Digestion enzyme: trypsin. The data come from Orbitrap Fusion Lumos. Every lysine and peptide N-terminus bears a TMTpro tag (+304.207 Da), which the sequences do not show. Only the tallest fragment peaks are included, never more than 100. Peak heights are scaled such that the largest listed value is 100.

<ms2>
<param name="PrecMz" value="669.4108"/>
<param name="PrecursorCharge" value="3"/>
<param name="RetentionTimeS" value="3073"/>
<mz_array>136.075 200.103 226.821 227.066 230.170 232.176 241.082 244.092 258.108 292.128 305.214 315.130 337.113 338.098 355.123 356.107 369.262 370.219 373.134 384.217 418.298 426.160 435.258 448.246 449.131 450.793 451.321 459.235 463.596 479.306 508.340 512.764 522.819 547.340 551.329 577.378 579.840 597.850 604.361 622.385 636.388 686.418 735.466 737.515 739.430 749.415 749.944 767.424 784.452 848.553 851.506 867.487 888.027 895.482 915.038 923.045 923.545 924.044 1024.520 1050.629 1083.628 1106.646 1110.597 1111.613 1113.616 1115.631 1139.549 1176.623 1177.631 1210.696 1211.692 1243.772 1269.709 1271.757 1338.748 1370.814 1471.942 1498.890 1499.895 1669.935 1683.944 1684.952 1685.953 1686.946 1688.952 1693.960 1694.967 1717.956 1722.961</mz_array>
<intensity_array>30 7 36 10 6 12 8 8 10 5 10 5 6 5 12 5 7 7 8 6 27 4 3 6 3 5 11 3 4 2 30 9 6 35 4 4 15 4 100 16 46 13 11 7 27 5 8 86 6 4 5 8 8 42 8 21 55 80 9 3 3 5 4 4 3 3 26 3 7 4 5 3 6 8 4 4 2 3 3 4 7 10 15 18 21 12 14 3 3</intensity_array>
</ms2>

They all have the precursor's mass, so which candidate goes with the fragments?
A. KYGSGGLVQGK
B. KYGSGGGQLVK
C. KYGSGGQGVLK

Candidate A, KYGSGGLVQGK.

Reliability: 99%
Marked peaks: 451.321 (y1 +K) | 508.340 (y2 +G) | 735.466 (y4 +VQ) | 848.553 (y5 +L) | 1106.646 (y9) | 1269.709 (y10 +Y) | 737.515 (b1 +K) | 369.262 (b1++) | 450.793 (b2++ +Y) | 479.306 (b3++ +G) | 522.819 (b4++ +S) | 551.329 (b5++ +G) | 579.840 (b6++ +G) | 1271.757 (b7 +L) | 1370.814 (b8 +V) | 1498.890 (b9 +Q) | 749.944 (b9++) | 136.075 (Imm-Y) | 305.214 (tag ion) | 1499.895 (b9 iso1)